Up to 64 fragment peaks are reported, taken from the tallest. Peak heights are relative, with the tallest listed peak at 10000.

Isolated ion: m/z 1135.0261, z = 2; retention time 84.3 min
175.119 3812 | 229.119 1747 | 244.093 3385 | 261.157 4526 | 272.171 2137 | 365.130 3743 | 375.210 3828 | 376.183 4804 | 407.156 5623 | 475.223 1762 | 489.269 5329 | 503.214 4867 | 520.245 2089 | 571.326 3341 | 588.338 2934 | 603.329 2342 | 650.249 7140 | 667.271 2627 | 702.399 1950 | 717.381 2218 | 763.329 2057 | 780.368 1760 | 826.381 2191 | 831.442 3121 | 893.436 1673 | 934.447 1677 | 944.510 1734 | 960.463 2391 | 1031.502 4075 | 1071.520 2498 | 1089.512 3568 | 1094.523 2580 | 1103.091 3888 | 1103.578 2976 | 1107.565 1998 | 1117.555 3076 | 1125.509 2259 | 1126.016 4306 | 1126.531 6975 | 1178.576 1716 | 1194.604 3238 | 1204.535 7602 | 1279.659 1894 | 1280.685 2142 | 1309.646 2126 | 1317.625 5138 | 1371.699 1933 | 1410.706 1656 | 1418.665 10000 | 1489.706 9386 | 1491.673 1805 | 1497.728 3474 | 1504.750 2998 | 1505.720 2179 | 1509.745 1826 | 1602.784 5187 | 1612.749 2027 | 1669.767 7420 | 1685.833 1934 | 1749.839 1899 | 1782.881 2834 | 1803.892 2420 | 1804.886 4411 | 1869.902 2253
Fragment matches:
261.157: y3+
376.183: y4+
489.269: y5+
588.338: y6+
717.381: y7+
960.463: y9+
1089.512: y10+
1204.535: y11+
1317.625: y12+
1418.665: y13+
1489.706: y14+
1602.784: y15+
1749.839: y16+
244.093: b2+
407.156: b3+
520.245: b4+
667.271: b5+
780.368: b6+
1685.833: y16-CH4SO+
503.214: b4-NH3+
650.249: b5-NH3+
763.329: b6-NH3+
934.447: b8-H2O+
1126.016: p-H2O++
1126.531: p-NH3++
229.119: internal-LD
Match: QDYLM(ox)LATLDENEEVIDGGK
Conf.: 99%
Calculated monoisotopic mass: 2268.0468 Da
Precursor mass error: -4.0 ppm
Backbone bonds with an ion: 15 of 19
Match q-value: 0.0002
Source protein: CCAAT/enhancer-binding protein zeta (CEBPZ, Q03701)
Protein positions: 53-72
Neutral mass: 2268.038 Da
Order not shown by the fragments: Q1-D2, N12-E13, G18-K20

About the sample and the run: Source organism: Homo sapiens. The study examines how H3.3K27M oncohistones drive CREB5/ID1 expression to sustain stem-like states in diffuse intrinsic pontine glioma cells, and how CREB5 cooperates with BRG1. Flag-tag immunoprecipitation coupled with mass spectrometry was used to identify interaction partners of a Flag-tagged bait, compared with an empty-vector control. Conditions of this sample: material: anti-Flag immunoprecipitate from whole-cell lysate; extract: Flag affinity pull-down, SDS-PAGE gel bands. Cleavage enzyme: trypsin. The fragmentation method was HCD, and the measurements were made on Q Exactive HF.